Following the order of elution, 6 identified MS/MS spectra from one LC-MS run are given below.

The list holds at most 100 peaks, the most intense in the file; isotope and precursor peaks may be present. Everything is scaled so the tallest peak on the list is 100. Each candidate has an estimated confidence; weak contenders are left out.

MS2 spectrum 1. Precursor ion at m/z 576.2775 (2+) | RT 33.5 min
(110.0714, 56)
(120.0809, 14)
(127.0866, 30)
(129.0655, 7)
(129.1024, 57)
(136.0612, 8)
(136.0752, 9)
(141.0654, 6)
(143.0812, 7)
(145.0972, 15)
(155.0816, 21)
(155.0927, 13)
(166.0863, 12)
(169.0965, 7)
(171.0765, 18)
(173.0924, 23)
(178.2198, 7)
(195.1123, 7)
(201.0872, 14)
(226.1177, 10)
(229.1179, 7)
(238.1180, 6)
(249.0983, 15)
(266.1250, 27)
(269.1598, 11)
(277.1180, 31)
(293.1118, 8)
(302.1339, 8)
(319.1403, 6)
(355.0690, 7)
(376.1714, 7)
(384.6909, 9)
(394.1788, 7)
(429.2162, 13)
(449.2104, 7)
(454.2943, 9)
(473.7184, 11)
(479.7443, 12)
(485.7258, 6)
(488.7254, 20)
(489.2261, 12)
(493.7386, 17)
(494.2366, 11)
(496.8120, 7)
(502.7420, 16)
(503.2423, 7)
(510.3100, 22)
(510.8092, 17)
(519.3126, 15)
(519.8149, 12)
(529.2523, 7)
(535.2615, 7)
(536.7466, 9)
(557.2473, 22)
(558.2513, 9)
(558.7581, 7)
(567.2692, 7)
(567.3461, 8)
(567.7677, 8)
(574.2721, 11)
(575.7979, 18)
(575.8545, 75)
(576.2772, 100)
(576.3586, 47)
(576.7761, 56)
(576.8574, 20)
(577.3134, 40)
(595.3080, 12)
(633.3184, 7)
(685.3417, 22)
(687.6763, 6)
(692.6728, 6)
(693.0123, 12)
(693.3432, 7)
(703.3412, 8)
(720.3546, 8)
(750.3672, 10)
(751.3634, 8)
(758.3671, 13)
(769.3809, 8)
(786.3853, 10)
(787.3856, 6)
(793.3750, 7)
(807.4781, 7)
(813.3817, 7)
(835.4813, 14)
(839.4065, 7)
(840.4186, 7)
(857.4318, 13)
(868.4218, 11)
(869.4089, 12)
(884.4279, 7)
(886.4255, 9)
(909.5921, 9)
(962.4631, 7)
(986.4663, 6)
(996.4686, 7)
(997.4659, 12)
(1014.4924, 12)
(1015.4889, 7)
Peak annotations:
  110.0714 H immonium
  120.0809 F immonium
  136.0752 Y immonium
  166.0863 y1
  249.0983 b2-NH3
  266.1250 b2
  277.1180 y2-H2O
  302.1339 TAE internal
  376.1714 b3-H2O
  384.6909 b6-H2O²⁺
  394.1788 b3
  429.2162 b7²⁺
  493.7386 b8²⁺
  494.2366 b8²⁺ iso1
  529.2523 a4
  557.2473 b4
  558.2513 b4 iso1
  567.2692 parent-H2O²⁺
  567.7677 parent-NH3²⁺
  576.2772 parent²⁺
  576.7761 parent²⁺ iso1
  595.3080 y5
  685.3417 b5
  758.3671 y6
  786.3853 b6
  787.3856 b6 iso1
  839.4065 b7-H2O
  857.4318 b7
  868.4218 y7-H2O
  869.4089 y7-NH3
  886.4255 y7
  986.4663 b8
  996.4686 y8-H2O
  997.4659 y8-NH3
  1014.4924 y8
  1015.4889 y8 iso1
Sequence: HQQYKTAEF - very strong, 99%
Mods: none | Matched intensity: 42% | Order taken from the database: none

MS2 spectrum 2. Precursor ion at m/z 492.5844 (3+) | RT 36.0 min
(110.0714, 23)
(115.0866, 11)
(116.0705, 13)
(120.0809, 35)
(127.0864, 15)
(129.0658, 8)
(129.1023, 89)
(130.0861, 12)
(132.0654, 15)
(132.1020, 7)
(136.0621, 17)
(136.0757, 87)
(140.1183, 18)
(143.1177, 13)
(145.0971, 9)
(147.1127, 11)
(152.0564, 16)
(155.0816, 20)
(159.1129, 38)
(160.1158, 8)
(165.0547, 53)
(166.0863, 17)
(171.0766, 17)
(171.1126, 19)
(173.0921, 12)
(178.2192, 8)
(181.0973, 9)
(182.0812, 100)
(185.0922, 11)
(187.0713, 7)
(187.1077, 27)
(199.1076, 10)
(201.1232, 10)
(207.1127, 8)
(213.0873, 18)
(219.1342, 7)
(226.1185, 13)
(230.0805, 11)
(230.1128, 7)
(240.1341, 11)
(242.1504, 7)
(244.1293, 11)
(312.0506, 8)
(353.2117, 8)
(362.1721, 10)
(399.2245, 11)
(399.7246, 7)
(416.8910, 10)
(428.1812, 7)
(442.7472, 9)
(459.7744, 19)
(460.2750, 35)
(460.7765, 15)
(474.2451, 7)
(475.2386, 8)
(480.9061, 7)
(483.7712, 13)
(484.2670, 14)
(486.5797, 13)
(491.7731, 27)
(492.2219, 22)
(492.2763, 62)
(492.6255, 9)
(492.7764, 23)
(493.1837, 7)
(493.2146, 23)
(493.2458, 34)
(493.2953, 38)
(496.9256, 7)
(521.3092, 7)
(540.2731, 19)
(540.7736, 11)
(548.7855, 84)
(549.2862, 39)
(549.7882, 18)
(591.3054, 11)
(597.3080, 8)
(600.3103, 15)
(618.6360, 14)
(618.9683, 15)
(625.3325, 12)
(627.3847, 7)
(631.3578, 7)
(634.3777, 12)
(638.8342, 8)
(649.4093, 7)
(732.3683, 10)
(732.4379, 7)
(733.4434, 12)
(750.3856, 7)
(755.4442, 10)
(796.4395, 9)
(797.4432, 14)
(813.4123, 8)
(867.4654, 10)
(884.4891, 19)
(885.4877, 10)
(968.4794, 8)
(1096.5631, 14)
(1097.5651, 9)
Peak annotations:
  120.0809 b2-H2O²⁺
  136.0757 Y immonium
  182.0812 y1
  240.1341 b2-NH3
  362.1721 y3-H2O
  442.7472 b7²⁺
  486.5797 parent-H2O³⁺
  540.2731 b9-NH3²⁺
  540.7736 b9-NH3²⁺ iso1
  548.7855 b9²⁺
  549.2862 b9²⁺ iso1
  549.7882 b9²⁺ iso2
  597.3080 b10²⁺
  627.3847 b5
  638.8342 b11-H2O²⁺
  755.4442 b6
  867.4654 b7-NH3
  884.4891 b7
  885.4877 b7 iso1
  1096.5631 b9
  1097.5651 b9 iso1
Sequence: KQKEIQEPDPTY - very strong, 99%
Mods: none | Matched intensity: 30% | Order taken from the database: K1-I5, P8-D9

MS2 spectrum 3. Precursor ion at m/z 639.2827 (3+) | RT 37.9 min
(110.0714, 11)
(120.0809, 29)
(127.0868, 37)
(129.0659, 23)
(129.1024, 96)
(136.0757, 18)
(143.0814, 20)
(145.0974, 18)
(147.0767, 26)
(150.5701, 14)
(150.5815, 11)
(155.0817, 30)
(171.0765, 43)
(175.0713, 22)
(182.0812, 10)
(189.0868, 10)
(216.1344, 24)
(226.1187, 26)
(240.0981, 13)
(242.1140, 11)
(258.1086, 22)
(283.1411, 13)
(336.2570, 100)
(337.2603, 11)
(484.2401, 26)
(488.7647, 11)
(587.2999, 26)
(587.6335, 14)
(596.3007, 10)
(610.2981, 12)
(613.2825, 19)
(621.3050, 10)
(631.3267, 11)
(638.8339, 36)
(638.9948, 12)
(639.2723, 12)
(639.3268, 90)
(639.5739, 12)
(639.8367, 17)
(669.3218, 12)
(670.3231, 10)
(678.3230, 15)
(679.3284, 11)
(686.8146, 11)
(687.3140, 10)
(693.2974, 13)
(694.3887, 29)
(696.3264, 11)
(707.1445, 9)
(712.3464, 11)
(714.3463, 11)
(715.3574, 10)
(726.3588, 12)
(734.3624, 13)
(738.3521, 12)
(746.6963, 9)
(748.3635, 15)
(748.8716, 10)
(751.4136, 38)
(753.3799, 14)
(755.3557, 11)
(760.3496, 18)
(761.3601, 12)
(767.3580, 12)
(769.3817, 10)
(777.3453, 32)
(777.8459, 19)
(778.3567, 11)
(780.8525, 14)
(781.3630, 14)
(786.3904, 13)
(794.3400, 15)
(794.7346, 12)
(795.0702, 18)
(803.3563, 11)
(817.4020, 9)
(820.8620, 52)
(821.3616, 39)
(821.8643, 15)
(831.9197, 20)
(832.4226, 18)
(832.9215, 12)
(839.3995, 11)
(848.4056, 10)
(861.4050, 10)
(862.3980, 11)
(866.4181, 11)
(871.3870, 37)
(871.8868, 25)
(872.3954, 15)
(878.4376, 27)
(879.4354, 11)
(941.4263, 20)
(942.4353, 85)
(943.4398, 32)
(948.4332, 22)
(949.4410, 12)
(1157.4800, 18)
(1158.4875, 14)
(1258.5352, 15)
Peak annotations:
  120.0809 F immonium
  136.0757 Y immonium
  147.0767 a2
  175.0713 b2
  182.0812 y1
  258.1086 b3-H2O
  484.2401 y4
  613.2825 y5
  686.8146 y12-H2O²⁺
  687.3140 y12-H2O²⁺ iso1
  760.3496 y6
  777.3453 y13²⁺
  777.8459 y13²⁺ iso1
  820.8620 y14²⁺
  821.3616 y14²⁺ iso1
  821.8643 y14²⁺ iso2
  861.4050 y7
  871.3870 y15²⁺
  871.8868 y15²⁺ iso1
  872.3954 y15²⁺ iso2
  948.4332 y8
  949.4410 y8 iso1
Sequence: SSTSYNRGDSTFESKSY - very strong, 99%
Mods: none | Matched intensity: 24% | Order taken from the database: Y5-D9, S14-S16

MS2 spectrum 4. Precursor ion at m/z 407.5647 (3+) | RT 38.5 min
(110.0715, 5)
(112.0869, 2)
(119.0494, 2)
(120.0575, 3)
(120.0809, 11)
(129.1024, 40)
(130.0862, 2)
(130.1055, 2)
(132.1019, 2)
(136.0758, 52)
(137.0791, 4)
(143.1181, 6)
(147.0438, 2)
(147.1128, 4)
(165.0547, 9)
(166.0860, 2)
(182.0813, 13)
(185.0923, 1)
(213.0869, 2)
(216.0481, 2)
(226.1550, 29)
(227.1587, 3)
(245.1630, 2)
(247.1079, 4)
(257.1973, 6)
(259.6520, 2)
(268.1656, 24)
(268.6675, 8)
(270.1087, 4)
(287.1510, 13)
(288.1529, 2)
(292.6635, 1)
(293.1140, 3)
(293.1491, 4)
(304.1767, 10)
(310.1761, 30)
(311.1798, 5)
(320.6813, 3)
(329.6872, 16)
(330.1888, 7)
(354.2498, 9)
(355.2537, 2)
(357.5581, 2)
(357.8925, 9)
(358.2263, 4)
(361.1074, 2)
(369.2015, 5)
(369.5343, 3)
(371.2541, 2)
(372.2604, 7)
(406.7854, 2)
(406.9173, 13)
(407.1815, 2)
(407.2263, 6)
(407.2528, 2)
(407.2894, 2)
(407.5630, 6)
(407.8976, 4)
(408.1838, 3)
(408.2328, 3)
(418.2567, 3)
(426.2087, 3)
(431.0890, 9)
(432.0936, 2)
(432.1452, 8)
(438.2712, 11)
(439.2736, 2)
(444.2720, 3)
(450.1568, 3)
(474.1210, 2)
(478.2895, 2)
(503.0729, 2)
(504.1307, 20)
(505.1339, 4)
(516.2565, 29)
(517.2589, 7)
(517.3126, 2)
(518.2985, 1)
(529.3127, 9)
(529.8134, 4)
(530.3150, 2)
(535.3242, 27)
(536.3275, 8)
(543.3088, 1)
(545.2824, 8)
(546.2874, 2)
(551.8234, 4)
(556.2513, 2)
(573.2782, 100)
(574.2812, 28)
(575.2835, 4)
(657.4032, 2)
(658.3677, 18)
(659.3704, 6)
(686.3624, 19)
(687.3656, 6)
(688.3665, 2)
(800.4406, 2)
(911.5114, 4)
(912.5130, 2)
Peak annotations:
  112.0869 R-NH3 immonium
  120.0809 F immonium
  136.0758 Y immonium
  137.0791 Y immonium iso1
  182.0813 y1
  185.0923 PD-CO internal
  213.0869 PD internal
  226.1550 PK internal
  227.1587 PK internal iso1
  257.1973 KK internal
  259.6520 y4-NH3²⁺
  268.1656 y4²⁺
  268.6675 y4²⁺ iso1
  270.1087 PDG internal
  287.1510 b2-NH3
  288.1529 b2-NH3 iso1
  293.1491 y2-NH3
  304.1767 b2
  310.1761 y2
  311.1798 y2 iso1
  354.2498 PKK internal
  355.2537 PKK internal iso1
  407.5630 parent³⁺
  407.8976 parent³⁺ iso1
  408.2328 parent³⁺ iso2
  426.2087 RPDG internal
  438.2712 y3
  439.2736 y3 iso1
  516.2565 b4
  517.2589 b4 iso1
  517.3126 y4-H2O
  518.2985 y4-NH3
  535.3242 y4
  536.3275 y4 iso1
  545.2824 a5
  546.2874 a5 iso1
  556.2513 b5-NH3
  573.2782 b5
  574.2812 b5 iso1
  575.2835 b5 iso2
  658.3677 a6
  659.3704 a6 iso1
  686.3624 b6
  687.3656 b6 iso1
  688.3665 b6 iso2
  911.5114 b8
  912.5130 b8 iso1
Sequence: FRPDGLPKKY - very strong, 99%
Mods: none | Matched intensity: 67% | Order taken from the database: F1-R2, P3-D4

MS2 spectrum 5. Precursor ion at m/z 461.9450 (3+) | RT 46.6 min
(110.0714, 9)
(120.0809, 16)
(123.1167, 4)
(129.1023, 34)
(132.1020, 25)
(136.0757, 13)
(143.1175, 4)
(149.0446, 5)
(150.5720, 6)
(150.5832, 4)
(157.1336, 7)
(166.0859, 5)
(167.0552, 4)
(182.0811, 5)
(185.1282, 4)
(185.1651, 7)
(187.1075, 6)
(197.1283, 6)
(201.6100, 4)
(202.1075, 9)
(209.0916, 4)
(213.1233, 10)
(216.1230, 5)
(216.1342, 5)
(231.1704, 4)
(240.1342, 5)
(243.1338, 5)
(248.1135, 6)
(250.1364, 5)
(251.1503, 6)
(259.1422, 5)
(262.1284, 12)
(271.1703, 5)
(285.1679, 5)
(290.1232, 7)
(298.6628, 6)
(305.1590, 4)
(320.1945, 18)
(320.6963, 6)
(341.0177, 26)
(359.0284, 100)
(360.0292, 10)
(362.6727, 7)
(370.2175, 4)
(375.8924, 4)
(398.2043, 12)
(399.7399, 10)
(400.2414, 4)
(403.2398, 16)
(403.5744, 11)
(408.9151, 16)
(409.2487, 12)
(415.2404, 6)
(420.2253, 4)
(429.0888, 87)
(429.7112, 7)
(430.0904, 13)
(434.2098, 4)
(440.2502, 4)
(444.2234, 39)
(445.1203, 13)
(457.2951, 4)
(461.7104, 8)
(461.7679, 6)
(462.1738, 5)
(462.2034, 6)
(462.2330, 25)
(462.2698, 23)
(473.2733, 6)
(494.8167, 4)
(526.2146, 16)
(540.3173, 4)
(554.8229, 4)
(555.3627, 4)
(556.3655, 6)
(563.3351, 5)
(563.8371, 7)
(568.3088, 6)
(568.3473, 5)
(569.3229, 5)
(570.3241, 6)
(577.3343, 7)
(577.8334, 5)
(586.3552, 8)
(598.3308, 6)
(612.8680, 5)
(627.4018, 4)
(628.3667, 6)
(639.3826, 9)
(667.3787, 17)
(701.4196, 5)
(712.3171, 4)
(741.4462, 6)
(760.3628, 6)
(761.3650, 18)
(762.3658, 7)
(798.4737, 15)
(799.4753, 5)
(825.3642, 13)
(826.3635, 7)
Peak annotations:
  132.1020 y1
  231.1704 y2
  240.1342 b2-H2O
  285.1679 b5-NH3²⁺
  399.7399 y8²⁺
  400.2414 y8²⁺ iso1
  473.2733 b4
  568.3473 b5-H2O
  569.3229 b5-NH3
  577.3343 b11²⁺
  577.8334 b11²⁺ iso1
  586.3552 b5
  628.3667 y12²⁺
  701.4196 y7
  798.4737 y8
  799.4753 y8 iso1
Sequence: KESKLPGDKGLVL - strong, 90%
Mods: none | Matched intensity: 12% | Order taken from the database: E2-K4, G7-L11

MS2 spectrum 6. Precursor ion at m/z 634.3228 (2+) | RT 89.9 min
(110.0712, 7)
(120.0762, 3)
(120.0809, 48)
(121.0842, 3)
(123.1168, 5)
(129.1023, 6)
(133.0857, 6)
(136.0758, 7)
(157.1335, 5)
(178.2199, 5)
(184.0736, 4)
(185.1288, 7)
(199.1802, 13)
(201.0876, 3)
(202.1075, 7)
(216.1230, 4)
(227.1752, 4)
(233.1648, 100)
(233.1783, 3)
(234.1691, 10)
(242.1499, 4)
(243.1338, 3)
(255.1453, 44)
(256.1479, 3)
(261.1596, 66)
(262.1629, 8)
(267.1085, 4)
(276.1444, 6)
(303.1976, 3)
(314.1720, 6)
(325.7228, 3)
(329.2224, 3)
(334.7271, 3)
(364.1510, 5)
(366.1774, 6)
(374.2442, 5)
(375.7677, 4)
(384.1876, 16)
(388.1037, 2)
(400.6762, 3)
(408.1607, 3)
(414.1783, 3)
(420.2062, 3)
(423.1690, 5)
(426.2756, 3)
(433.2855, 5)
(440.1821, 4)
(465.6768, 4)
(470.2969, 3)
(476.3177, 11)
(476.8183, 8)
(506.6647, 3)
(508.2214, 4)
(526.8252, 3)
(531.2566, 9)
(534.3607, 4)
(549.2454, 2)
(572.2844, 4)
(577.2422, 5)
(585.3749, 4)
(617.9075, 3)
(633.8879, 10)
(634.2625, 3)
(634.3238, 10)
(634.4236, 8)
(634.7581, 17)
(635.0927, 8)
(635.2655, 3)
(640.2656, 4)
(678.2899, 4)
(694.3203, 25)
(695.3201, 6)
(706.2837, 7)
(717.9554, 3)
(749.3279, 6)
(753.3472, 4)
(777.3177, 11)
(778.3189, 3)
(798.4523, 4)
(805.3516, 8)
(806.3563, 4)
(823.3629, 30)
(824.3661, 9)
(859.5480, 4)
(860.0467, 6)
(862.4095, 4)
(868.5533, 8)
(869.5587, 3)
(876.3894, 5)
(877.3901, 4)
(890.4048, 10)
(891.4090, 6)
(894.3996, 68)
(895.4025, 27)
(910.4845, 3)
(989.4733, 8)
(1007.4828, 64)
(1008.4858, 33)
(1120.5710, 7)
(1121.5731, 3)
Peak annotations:
  110.0712 H immonium
  120.0809 F immonium
  121.0842 F immonium iso1
  136.0758 Y immonium
  157.1335 IA-CO internal
  185.1288 IA internal
  199.1802 LI-CO internal
  201.0876 AE internal
  227.1752 LI internal
  233.1648 a2
  234.1691 a2 iso1
  255.1453 y2
  256.1479 y2 iso1
  261.1596 b2
  262.1629 b2 iso1
  267.1085 EH internal
  314.1720 IAE internal
  364.1510 AEY internal
  366.1774 y3-H2O
  374.2442 b3
  384.1876 y3
  414.1783 FEH internal
  440.1821 EYF internal
  531.2566 y4
  577.2422 YFEH internal
  634.3238 parent²⁺
  694.3203 y5
  695.3201 y5 iso1
  805.3516 y6-H2O
  806.3563 y6-H2O iso1
  823.3629 y6
  824.3661 y6 iso1
  876.3894 y7-H2O
  877.3901 y7-H2O iso1
  894.3996 y7
  895.4025 y7 iso1
  989.4733 y8-H2O
  1007.4828 y8
  1008.4858 y8 iso1
  1120.5710 y9
  1121.5731 y9 iso1
Sequence: FLIAEYFEHV - very strong, 99%
Mods: none | Matched intensity: 71% | Order taken from the database: H9-V10

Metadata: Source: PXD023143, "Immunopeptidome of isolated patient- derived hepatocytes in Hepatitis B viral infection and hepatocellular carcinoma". The material is from Homo sapiens. The sample: extract: HLA-I bound peptides (immunoprecipitation). There was no protease digestion in this experiment. Tandem mass spectra were obtained on Orbitrap Fusion Lumos by means of HCD fragmentation.